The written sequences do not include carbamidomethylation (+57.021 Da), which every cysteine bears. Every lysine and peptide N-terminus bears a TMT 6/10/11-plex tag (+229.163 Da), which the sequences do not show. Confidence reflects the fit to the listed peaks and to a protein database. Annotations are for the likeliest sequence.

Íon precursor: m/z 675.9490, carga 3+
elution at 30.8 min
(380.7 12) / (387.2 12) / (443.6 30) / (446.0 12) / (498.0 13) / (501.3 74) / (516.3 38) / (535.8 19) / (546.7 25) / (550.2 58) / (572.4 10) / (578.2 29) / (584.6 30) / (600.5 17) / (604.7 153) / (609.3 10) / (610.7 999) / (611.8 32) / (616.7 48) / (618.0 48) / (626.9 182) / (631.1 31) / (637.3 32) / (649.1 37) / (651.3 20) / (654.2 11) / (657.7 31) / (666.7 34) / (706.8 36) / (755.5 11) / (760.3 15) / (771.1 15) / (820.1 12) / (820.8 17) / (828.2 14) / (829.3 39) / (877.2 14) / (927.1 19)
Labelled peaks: y4 516.3; y5 631.1; b8++ 550.2; y7-H3PO4 829.3; b7-H3PO4++ 443.6; b8-H3PO4++ 501.3; b10-H3PO4++ 649.1; b11-H3PO4++ 706.8
Candidates, best first:
1. SESARGS(ph)DS(ph)EDEVLR (0.65)
2. SES(ph)ARGSDS(ph)EDEVLR (0.20)
3. S(ph)ESARGSDS(ph)EDEVLR (0.10)
These differ only in where the modification sits.

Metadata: The sample material stems from Homo sapiens. The study examines how short (3 h) amino acid withdrawal remodels the phosphoproteome of cytosolic and nuclear fractions of HEK293T cells. Fractionated samples from fed and starved cells were combined by TMT labelling, enriched for phosphopeptides and split into high-pH fractions. Sample details: strain: HEK293T; material: cells; extract: phosphopeptide enrichment (Fe-NTA); fraction: 1. Enzymatic digestion was performed using trypsin. The spectra come from Orbitrap Fusion Lumos, and fragmentation was by CID. Fragment m/z values are accurate only to about 0.5.